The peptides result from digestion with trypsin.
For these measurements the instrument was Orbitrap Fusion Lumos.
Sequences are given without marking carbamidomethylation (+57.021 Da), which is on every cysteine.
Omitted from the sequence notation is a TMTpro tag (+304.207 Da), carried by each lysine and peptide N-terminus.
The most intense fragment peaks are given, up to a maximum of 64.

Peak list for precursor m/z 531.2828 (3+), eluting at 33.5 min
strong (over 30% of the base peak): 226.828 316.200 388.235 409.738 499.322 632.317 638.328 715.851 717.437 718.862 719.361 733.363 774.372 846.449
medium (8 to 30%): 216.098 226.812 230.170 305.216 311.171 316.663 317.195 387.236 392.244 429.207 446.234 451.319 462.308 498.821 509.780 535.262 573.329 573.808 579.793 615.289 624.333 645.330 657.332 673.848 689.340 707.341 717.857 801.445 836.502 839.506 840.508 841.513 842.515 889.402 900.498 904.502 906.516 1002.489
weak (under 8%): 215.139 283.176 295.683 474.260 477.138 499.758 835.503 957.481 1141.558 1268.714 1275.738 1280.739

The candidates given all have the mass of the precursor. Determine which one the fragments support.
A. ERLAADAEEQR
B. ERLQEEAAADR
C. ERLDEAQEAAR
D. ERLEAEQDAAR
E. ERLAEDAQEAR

C, namely ERLDEAQEAAR. Count the b and y ions that match: 5 for A, 4 for B, 14 for C, 7 for D and 6 for E.

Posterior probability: 99%
Identified fragments:
mz,ion
295.683,b(2)^2+
305.216,intact tag
317.195,y(3)
409.738,b(4)^2+
429.207,y(4)-NH3
446.234,y(4)
474.260,b(5)^2+
509.780,b(6)^2+
573.329,b(2)-NH3
573.808,b(7)^2+
579.793,y(10)^2+
638.328,b(8)^2+
645.330,y(6)
673.848,b(9)^2+
774.372,y(7)
801.445,b(4)-NH3
889.402,y(8)
1002.489,y(9)
1141.558,y(10)-NH3